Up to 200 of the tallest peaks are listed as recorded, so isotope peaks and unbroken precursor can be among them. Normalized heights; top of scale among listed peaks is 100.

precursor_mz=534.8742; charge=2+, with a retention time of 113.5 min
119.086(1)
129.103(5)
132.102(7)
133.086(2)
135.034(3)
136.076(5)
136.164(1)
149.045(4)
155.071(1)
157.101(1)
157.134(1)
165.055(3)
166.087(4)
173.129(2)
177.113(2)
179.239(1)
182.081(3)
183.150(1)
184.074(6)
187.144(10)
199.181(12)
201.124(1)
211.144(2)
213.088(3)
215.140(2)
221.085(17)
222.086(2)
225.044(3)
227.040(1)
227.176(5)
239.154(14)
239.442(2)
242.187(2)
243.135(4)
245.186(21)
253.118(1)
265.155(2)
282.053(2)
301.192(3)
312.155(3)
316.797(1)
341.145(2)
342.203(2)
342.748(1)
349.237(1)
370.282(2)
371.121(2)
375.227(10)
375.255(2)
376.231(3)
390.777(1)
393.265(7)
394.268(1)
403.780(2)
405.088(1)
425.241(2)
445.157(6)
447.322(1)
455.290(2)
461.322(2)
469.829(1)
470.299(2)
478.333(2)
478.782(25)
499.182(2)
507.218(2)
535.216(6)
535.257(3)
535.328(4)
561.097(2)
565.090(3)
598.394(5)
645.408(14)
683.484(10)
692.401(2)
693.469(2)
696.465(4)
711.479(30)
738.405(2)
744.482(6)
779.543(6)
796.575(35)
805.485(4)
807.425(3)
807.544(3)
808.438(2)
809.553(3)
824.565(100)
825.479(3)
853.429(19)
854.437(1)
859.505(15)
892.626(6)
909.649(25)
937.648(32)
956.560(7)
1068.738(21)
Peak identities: y(1) at 132.102; y(2) at 245.186; b(2) at 242.187; b(3) at 370.282; b(5) at 598.394; b(6) at 711.479; b(7) at 824.565; b(8) at 937.648; y(2)-H2O at 227.176; y(7)-H2O at 809.553; b(6)-H2O at 693.469; b(7)-H2O 2+ at 403.780; a(6) at 683.484; a(8) at 909.649; parent at 1068.738; int. DLI at 342.203; int. DLIL at 455.290; int. LKDL at 470.299
Shortlist: {"KLKDLILLI": "98%"}
Molecular formula: C52H97N11O12
Calculated monoisotopic mass: 1067.7318 Da
Error: +1.9 ppm
Share of listed intensity explained: 43%
Cleavages seen: 6 of 8
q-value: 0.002
Taxon: Homo sapiens
Apparently also in the isolation window: LPDVPRIFL (2+), giving b(2) at 211.144; b(4) at 425.241; y(5) at 645.408; y(6) at 744.482; y(7) at 859.505; y(8) at 956.560

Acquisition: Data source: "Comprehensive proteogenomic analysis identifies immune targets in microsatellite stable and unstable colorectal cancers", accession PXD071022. Biological source: Homo sapiens. Sample conditions: material: primary tumor tissue (colon); clinical group: colorectal adenocarcinoma; extract: HLA class I peptides (W6/32 immunoprecipitation). These peptides were analyzed without prior protease digestion. The spectra were recorded on Orbitrap Ascend.